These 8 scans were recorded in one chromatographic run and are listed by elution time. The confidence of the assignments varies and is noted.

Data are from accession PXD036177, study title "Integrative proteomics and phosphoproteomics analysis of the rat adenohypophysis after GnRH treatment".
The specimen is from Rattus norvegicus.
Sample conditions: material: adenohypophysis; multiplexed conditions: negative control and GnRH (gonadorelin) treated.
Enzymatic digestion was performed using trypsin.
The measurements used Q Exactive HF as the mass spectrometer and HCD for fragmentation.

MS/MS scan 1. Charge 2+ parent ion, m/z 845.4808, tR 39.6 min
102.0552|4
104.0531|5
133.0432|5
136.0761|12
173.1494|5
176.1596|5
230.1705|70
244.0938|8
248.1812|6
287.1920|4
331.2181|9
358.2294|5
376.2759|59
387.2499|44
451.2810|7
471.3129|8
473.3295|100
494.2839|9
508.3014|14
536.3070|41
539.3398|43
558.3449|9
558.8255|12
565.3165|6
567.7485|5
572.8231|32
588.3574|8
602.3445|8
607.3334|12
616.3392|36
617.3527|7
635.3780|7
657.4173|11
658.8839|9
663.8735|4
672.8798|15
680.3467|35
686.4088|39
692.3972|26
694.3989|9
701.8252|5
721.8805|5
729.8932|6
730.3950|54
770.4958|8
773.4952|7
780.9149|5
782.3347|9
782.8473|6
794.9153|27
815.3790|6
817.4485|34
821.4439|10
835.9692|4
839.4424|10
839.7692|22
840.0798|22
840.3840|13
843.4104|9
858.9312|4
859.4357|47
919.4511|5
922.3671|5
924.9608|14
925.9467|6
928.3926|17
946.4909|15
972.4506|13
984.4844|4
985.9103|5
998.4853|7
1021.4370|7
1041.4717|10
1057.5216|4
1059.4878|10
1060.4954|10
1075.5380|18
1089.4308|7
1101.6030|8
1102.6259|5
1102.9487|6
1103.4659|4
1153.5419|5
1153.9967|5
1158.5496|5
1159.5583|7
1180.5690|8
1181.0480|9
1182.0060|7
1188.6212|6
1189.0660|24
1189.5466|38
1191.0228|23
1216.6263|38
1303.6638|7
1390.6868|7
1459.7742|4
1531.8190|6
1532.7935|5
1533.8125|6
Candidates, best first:
#1 [TMT6plex]-GALSVISEDDPK[TMT6plex] via the M+1 peak (prob. 99%)
Calculated monoisotopic mass: 1687.9398 Da
Marked peaks: E immonium 102.06; intact tag 230.17; b1 287.19; b2 358.23; y1 376.28; b3 471.31; y2 473.33; b4 558.34; y3 588.36; b5 657.42; b6 770.50; parent-H2O++ 835.97; y6 919.45; b9 1101.60; b10 1216.63

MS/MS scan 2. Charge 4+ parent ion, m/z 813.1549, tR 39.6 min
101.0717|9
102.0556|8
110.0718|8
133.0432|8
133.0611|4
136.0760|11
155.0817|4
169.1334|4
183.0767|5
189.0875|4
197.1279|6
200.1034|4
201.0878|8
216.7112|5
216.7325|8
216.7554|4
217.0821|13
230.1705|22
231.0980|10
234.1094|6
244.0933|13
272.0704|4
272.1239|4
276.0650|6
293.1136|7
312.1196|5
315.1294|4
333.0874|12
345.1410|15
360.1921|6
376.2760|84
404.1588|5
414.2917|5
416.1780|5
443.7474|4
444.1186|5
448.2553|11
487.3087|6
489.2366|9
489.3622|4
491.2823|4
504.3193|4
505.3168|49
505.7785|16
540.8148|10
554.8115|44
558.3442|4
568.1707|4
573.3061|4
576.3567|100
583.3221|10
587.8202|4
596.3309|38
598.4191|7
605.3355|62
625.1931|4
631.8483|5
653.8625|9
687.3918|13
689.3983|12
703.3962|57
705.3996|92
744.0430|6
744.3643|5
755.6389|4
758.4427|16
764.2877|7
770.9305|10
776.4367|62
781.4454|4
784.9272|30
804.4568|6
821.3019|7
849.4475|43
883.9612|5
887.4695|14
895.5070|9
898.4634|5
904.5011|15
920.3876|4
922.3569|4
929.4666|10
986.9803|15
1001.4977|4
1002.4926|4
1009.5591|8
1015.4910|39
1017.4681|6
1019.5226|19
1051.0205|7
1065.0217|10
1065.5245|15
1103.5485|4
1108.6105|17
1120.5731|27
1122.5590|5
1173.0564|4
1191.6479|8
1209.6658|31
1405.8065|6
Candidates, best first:
#1 [TMT6plex]-AIALC[Carbamidomethyl]HNVTPVYEC[Carbamidomethyl]N[Deamidated]GVTDQAEAEK[TMT6plex] via the M+1 peak (prob. 90%)
Calculated monoisotopic mass: 3247.5895 Da
Marked peaks: Q immonium 101.07; E immonium 102.06; H immonium 110.07; C(cam) immonium 133.04; Y immonium 136.08; PV-CO internal 169.13; AE-H2O internal 183.08; TD-CO internal 189.09; PV internal 197.13; QA internal 200.10; AE internal 201.09; TD internal 217.08; intact tag 230.17; DQ internal 244.09; N[Deamidated]GV internal 272.12; C[Carbamidomethyl]N[Deamidated] internal 276.07; YE internal 293.11; DQA internal 315.13; C[Carbamidomethyl]N[Deamidated]G internal 333.09; TDQ internal 345.14; PVY internal 360.19; y1 376.28; b2 414.29; TDQA internal 416.18; y6-H2O++ 443.75; b6++ 448.26; y2-H2O 487.31; PVYE internal 489.24; y2 505.32; b8++ 554.81; y3-H2O 558.34; YEC[Carbamidomethyl]N[Deamidated] internal 568.17; y3 576.36; b9-H2O++ 596.33; b4 598.42; b9++ 605.34; b10++ 653.86; y4-H2O 687.39; b11++ 703.40; y4 705.40; b5 758.44; y5 776.44; b12++ 784.93; b13++ 849.45; y6-NH3 887.47; b6 895.51; y6 904.50; b14++ 929.47; b15++ 986.98; y7-NH3 1002.49; b16++ 1015.49; y7 1019.52; b17++ 1065.02; b17++ isotope 1065.52; y8-NH3 1103.55; b8 1108.61; y8 1120.57; b19++ 1173.06; b9-H2O 1191.65; b9 1209.67

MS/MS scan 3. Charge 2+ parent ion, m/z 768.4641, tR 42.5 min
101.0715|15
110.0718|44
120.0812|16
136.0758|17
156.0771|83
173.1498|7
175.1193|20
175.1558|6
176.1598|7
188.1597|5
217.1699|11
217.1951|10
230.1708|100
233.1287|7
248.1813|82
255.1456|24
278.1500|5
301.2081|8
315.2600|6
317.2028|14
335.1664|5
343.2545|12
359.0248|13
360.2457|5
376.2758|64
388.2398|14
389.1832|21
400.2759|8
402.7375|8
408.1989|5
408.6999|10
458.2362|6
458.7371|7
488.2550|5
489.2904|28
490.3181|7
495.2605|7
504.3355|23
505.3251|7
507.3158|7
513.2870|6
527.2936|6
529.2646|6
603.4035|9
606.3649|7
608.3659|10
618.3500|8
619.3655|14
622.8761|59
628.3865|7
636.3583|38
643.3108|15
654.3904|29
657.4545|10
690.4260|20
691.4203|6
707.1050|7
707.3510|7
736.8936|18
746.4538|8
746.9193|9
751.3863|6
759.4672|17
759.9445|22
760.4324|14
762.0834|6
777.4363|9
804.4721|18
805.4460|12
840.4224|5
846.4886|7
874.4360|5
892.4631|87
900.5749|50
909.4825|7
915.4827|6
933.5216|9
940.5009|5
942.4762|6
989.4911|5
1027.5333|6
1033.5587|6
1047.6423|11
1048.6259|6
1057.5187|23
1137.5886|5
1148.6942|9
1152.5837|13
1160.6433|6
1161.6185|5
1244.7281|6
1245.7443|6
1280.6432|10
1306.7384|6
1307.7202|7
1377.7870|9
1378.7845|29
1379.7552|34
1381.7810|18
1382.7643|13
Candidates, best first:
#1 [TMT6plex]-SATFPLSVQK[TMT6plex] (prob. 99%)
Calculated monoisotopic mass: 1534.9125 Da
Marked peaks: Q immonium 101.07; F immonium 120.08; intact tag 230.17; b1 317.20; a2 360.25; y1 376.28; b2 388.24; b3 489.29; y2 504.34; y3 603.40; a4 608.37; b4-H2O 618.35; b4 636.36; y4 690.43; parent-H2O++ 759.47; parent-NH3++ 759.94; b6 846.49; y6 900.57; b7 933.52; y7 1047.64; y8 1148.69; b9 1160.64

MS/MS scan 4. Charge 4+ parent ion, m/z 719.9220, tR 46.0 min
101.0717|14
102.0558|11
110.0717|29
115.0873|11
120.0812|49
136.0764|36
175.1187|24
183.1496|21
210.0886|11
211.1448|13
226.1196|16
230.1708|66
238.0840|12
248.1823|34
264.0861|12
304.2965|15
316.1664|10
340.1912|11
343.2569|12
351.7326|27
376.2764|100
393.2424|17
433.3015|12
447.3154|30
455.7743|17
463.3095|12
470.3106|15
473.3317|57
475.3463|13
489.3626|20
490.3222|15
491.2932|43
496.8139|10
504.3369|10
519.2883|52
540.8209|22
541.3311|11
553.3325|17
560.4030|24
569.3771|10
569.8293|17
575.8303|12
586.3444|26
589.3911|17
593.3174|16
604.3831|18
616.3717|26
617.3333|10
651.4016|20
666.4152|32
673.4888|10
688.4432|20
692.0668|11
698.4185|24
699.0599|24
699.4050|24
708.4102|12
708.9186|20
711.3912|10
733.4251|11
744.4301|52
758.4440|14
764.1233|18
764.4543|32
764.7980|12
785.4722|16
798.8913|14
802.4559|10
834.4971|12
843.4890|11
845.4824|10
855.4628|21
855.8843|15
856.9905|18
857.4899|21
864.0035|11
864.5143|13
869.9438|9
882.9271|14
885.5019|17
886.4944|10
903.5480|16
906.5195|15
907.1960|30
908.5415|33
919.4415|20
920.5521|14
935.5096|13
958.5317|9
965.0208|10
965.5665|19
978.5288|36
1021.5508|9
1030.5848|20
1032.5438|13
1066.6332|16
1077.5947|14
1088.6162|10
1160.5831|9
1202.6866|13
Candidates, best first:
#1 [TMT6plex]-K[TMT6plex]N[Deamidated]GYDLPEK[TMT6plex]LPESLMPK[TMT6plex] (prob. 40%)
Marked peaks: E immonium 102.06; Y immonium 136.08; intact tag 230.17; b2++ 351.73; y1 376.28; y2 473.33; b5++ 519.29; b6++ 575.83; b10+++ 616.37; b14+++ 758.44; y11++ 864.00; y12++ 920.55; y7 1030.58; b15++ 1202.69

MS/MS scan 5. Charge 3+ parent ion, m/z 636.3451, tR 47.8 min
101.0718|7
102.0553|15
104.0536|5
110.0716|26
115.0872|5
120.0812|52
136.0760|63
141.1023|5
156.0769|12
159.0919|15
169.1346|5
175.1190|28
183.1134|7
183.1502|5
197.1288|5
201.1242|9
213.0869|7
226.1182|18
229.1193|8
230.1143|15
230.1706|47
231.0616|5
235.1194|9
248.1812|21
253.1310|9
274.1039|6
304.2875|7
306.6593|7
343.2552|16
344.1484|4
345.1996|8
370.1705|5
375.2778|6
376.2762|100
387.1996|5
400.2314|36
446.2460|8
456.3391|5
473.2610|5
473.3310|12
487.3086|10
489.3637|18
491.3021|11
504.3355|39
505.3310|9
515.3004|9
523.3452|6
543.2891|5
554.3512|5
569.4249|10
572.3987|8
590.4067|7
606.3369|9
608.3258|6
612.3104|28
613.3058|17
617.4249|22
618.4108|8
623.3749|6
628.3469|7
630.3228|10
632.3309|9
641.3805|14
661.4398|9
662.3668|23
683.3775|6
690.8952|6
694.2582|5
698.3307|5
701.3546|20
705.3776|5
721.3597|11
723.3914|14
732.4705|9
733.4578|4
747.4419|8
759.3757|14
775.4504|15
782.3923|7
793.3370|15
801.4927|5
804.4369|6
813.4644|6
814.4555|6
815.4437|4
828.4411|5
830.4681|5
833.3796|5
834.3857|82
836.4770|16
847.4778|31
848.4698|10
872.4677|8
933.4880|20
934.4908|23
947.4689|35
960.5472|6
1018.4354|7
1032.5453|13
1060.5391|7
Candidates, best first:
#1 [TMT6plex]-SEWSDLLN[Deamidated]DLQK[TMT6plex] (prob. 95%)
Calculated monoisotopic mass: 1906.0090 Da
Marked peaks: Q immonium 101.07; E immonium 102.06; W immonium 159.09; intact tag 230.17; LN[Deamidated]D internal 344.15; y1 376.28; b2 446.25; y2-NH3 487.31; y2 504.34; y3 617.42; b3 632.33; b4-H2O 701.35; b5 834.39; y5 847.48; b6 947.47; y6 960.55; b7 1060.54

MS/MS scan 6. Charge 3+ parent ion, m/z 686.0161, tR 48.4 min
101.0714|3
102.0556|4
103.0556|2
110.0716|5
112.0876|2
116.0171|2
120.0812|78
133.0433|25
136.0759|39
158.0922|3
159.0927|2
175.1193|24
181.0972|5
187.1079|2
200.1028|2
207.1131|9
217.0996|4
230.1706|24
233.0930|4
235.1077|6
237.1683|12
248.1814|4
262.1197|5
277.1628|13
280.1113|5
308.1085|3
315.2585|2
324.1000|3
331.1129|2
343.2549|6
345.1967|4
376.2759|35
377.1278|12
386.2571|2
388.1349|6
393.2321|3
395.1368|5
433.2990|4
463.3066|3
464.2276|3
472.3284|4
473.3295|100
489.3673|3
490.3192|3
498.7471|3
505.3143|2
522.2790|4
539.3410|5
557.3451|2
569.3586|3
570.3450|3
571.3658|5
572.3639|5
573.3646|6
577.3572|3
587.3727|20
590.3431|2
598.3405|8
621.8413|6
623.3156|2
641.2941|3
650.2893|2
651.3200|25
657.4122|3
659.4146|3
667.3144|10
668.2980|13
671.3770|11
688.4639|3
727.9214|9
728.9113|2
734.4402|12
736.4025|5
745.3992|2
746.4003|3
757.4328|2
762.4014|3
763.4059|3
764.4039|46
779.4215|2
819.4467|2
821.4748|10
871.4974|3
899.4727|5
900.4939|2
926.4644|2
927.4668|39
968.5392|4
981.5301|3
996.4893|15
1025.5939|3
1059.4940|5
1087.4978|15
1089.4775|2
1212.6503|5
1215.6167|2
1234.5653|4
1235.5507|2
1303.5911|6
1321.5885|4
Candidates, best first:
#1 [TMT6plex]-YEELYC[Carbamidomethyl]FSFNPK[TMT6plex] via the M+1 peak (prob. 99%)
Calculated monoisotopic mass: 2054.0225 Da
Marked peaks: E immonium 102.06; F immonium 120.08; C(cam) immonium 133.04; Y immonium 136.08; FS-CO internal 207.11; FS-H2O internal 217.10; intact tag 230.17; FS internal 235.11; y2++ 237.17; FN internal 262.12; C[Carbamidomethyl]F-CO internal 280.11; C[Carbamidomethyl]F internal 308.11; YC[Carbamidomethyl] internal 324.10; y1 376.28; C[Carbamidomethyl]FS-H2O internal 377.13; b1 393.23; C[Carbamidomethyl]FS internal 395.14; y2 473.33; b2 522.28; y3-H2O 569.36; y3-NH3 570.35; y3 587.37; b3 651.32; y4 734.44; b4-H2O 746.40; b4 764.40; y5 821.47; a5 899.47; b5 927.47; y6 968.54; b6 1087.50; b7 1234.57; b8-H2O 1303.59; b8 1321.59

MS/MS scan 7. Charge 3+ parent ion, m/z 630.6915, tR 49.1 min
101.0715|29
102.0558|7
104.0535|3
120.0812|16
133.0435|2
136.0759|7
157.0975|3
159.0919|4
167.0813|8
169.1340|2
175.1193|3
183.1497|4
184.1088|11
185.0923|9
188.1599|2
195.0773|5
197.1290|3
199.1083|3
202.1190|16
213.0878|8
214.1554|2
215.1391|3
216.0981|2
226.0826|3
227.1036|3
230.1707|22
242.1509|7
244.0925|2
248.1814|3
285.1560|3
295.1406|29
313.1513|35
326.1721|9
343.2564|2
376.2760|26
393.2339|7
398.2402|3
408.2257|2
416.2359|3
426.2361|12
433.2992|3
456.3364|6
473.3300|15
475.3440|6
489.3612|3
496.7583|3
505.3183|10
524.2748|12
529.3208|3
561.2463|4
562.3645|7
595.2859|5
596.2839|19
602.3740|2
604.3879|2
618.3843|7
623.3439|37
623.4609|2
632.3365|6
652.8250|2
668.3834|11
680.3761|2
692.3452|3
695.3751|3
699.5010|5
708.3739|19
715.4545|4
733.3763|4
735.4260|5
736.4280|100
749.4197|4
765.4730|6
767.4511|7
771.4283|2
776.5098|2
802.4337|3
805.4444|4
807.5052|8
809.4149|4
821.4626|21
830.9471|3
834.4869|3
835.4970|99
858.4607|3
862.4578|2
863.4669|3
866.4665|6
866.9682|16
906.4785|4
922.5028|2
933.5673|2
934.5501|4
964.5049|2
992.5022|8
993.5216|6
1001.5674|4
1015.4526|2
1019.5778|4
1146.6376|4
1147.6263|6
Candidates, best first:
#1 [TMT6plex]-GELQNWPDLLPK[TMT6plex], carrying a sodium ion in place of a proton (+21.982 Da) at an undetermined site (prob. 40%)
Marked peaks: Q immonium 101.07; E immonium 102.06; W immonium 159.09; intact tag 230.17; y1 376.28; b2 416.24; y2 473.33; b3 529.32; y4 699.50; b5 771.43; y11++ 802.43; y6 933.57

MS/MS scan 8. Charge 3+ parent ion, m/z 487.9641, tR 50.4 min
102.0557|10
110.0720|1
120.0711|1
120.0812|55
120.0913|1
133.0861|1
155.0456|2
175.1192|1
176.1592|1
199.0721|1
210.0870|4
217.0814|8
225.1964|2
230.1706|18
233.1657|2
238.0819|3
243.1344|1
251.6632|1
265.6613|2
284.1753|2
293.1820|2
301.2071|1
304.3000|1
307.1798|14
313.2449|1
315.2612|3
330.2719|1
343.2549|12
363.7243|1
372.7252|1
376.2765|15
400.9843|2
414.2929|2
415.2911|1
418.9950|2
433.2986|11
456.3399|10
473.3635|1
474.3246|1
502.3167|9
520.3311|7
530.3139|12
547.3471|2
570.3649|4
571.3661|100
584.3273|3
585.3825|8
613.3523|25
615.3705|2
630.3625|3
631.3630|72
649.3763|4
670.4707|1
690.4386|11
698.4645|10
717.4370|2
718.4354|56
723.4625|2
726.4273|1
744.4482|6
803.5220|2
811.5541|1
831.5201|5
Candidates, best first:
#1 [TMT6plex]-LIDFLE[Dehydrated]SGK[TMT6plex] (prob. 55%)
#2 [TMT6plex]-LIDFLES[Dehydrated]GK[TMT6plex] (prob. 35%)
Marked peaks under the best match: F immonium 120.08; E[Dehydrated]S internal 199.07; intact tag 230.17; y3-H2O++ 251.66; y4-H2O++ 307.18; a1 315.26; b1 343.25; y5-H2O++ 363.72; y5++ 372.73; y1 376.28; y2-H2O 415.29; y2 433.30; b2 456.34; y3-H2O 502.32; y3 520.33; b3 571.37; y4-H2O 613.35; y4 631.36; a4 690.44; b4 718.44; y5 744.45; a5 803.52; b5 831.52